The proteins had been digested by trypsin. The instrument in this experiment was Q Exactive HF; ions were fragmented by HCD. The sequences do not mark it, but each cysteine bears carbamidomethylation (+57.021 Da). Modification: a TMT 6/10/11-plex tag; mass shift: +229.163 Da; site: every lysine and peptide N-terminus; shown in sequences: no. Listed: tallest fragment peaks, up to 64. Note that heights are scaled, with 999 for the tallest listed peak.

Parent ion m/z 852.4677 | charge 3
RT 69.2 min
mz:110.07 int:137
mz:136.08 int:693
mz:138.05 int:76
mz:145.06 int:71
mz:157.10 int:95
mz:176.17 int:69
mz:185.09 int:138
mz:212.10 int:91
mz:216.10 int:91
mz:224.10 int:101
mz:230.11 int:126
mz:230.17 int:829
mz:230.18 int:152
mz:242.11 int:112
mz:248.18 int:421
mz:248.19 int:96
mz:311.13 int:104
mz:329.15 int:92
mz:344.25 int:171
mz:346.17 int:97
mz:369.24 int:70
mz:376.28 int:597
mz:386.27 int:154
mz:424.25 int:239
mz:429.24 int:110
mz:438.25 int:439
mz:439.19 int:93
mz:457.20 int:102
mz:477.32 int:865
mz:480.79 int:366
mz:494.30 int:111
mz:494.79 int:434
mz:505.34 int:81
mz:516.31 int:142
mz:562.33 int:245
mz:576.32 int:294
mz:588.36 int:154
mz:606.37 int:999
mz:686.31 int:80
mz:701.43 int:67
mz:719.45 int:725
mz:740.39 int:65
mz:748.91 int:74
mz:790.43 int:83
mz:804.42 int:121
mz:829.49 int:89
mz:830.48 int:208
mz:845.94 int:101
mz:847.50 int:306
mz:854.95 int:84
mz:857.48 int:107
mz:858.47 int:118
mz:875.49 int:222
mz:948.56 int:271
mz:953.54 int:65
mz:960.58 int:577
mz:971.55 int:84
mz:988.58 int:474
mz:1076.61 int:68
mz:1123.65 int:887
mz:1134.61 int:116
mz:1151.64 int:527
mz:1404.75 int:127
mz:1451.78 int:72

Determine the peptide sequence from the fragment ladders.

The precursor, m/z 852.4677 with charge state 3+, has neutral mass 2554.381 Da.

Starting from water plus a proton (19.018), the y series reads from the C-terminus:
y1 376.28: +357.26 = K(+229.16)
y2 477.32: +101.04 = T
y3 606.37: +129.05 = E
y4 719.45: +113.08 = L/I
y5 847.50: +128.05 = Q
y6 948.56: +101.06 = T
y7 1076.61: +128.05 = Q
y? 1404.75: +328.14 = an unresolved gap
Going from the last y ion to the whole peptide (MH+): 1150.64 = an unresolved gap

For the b series, read from the N-terminus and start from a proton (1.007):
b1 386.27: +385.26 = R with the terminal +229.16
b? 701.43: +315.16 = an unresolved gap
b? 875.49: +174.06 = perhaps S + S
b? 988.58: +113.09 = L/I
b? 1151.64: +163.06 = Y

Sequence with mass gaps: R[315.16 Da][174.06 Da]LY[328.14 Da]QTQLETK. Read L as L or I.

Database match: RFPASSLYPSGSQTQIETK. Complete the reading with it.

The gap of 315.16 is FPA, calculated 315.158.
The gap of 174.06 is SS, calculated 174.064.
The gap of 328.14 is PSGS, calculated 328.138.
The peptide's calculated mass is 2554.380 Da.

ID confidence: almost certain, 99%
Peak annotations: y(3) at 606.37, a(8) at 1123.65, y(2) at 477.32, tag ion at 230.17, y(4) at 719.45, imm Y at 136.08, y(1) at 376.28, a(7) at 960.58, b(8) at 1151.64, b(7) at 988.58, b(6) 2+ at 438.25, b(7) 2+ at 494.79, y(5) at 847.50, b(8) 2+ at 576.32, y(6) at 948.56, b(6) at 875.49, y(5)-NH3 at 830.48, b(1) at 386.27, y(3)-H2O at 588.36, b(2)-NH3 at 516.31, internal PS at 185.09, y(11) at 1404.75, internal QT at 230.11, b(13) 2+ at 804.42, b(6)-NH3 at 858.47, b(8)-NH3 at 1134.61, internal PSG at 242.11, b(6)-H2O 2+ at 429.24, b(6)-H2O at 857.48, internal PSGSQ at 457.20, internal PSG-H2O at 224.10, b(14)-H2O 2+ at 845.94, internal PS-CO at 157.10, internal PSGS at 329.15, internal QT-H2O at 212.10, internal SQ at 216.10, y(5)-H2O at 829.49, b(14) 2+ at 854.95, b(7)-NH3 at 971.55, a(2) at 505.34, internal SG at 145.06, y(7) at 1076.61, b(4) at 701.43, b(12) 2+ at 740.39